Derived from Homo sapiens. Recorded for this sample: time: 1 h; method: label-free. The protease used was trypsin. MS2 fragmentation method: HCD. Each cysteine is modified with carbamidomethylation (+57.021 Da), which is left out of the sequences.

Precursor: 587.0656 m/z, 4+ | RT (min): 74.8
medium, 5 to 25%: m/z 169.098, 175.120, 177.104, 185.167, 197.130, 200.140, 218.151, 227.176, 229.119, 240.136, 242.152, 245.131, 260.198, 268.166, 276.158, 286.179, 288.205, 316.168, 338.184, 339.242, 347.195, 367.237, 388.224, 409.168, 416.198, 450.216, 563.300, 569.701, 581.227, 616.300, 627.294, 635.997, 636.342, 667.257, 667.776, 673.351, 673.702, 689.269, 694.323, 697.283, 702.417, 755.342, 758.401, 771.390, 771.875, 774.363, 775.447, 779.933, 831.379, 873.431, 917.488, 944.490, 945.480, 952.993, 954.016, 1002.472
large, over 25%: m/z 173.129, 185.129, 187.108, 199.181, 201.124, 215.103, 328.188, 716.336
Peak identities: 276.158: y2+ +KE | 347.195: y3+ +A | 775.447: y7+ | 388.224: y7++ | 779.933: y14++ | 917.488: y16++ +DC | 952.993: y17++ +A | 673.351: y18+++ +I | 215.103: b2+ +DV | 328.188: b3+ +I | 758.401: y7-NH3+ | 944.490: y17-NH3++ | 187.108: a2+ | 316.168: internal-PFA
Hits:
#1 DVIIADCGKIEVEKPFAIAKE (90%)
Modified residues: only the fixed ones | Molecular formula: C105H173N25O33S | Calculated monoisotopic mass: 2344.2348 Da | Intensity explained: 33% | Taxon: Homo sapiens | Measured neutral mass: 2344.233 Da | Stretches of unproven order: D1-V2, D6-C7, G8-K14, P15-I18, K20-E21